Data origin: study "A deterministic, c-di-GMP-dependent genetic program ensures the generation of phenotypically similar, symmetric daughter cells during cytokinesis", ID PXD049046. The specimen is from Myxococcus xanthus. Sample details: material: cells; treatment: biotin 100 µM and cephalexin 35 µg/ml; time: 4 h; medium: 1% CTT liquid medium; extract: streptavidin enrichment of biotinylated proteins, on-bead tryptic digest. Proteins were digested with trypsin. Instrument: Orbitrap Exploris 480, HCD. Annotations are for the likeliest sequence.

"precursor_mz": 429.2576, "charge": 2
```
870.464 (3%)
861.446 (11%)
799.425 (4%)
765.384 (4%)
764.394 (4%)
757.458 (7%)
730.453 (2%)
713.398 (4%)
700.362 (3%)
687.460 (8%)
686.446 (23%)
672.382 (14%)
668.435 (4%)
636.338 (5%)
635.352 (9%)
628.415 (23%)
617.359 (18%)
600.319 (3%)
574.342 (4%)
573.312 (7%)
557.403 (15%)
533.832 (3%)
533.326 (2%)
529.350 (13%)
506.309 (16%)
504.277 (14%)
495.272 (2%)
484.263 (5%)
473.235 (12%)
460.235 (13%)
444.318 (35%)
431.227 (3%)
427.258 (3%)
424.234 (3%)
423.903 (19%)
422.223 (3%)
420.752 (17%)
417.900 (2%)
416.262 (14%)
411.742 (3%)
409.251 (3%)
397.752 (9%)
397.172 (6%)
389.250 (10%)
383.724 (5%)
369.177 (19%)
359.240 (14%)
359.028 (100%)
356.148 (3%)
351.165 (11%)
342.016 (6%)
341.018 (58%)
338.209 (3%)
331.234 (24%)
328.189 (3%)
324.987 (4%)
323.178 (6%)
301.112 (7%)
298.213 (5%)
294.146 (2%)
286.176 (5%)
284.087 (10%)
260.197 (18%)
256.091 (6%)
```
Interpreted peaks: 260.197 = y2+; 284.087 = b3-NH3+; 298.213 = LLA internal; 301.112 = b3+; 331.234 = y3+; 397.172 = b4-NH3+; 427.258 = ELLA internal; 444.318 = y4+; 557.403 = y5+; 668.435 = y6-H2O+; 686.446 = y6+
Candidate peptides:
1. GNELLALK (99%)
Mods: none; Formula: C38H68N10O12; Mass error: -1.4 ppm; Explained intensity: 22%; Backbone bonds with an ion: 5 of 7; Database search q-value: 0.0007; Order not fixed by the main ion series: G1-N2, L7-K8
Probable co-eluting peptide: QGLKPEEFIAR (3+, m/z 429.91): 359.240 = y3+; 506.309 = y4+; 635.352 = y5+; 764.394 = y6+; 861.446 = y7+